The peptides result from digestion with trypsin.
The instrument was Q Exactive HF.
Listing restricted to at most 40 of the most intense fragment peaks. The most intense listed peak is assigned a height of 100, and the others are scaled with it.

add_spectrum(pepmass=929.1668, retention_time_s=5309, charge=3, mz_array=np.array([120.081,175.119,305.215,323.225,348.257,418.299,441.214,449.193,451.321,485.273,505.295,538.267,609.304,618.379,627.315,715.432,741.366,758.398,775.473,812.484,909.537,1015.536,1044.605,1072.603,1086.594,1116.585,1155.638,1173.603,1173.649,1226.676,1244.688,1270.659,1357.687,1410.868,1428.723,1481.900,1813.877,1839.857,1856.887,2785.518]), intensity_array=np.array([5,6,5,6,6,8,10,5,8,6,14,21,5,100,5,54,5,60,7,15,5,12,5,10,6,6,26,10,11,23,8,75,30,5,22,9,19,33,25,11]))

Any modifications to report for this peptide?
Yes, it has a TMTpro tag on the N-terminus and carbamidomethylation on C23.

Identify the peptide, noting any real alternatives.
(tmtpro)-AELPPPYTAIASPGTSGIPVINC(cam)R, probability 0.99

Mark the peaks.
618.379 b3
1270.659 y12
758.398 y6
715.432 b4
1357.687 y13
1155.638 b8-H2O
1226.676 b9-H2O
1428.723 y14
812.484 b5
505.295 b2
1015.536 y9
1173.649 b8
1173.603 y11
1072.603 b7
1244.688 b9
175.119 y1
1116.585 y10
348.257 a1
305.215 whole tag
909.537 b6
627.315 y12-NH3++
449.193 y3
741.366 y6-NH3
1044.605 a7

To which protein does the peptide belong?
Type 2 phosphatidylinositol 4,5-bisphosphate 4-phosphatase (Pip4p2, Q4V888), residues 36 to 59; number of other genes with the same peptide: 1.

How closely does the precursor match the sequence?
The expected m/z is 929.1674, making the error -0.7 ppm.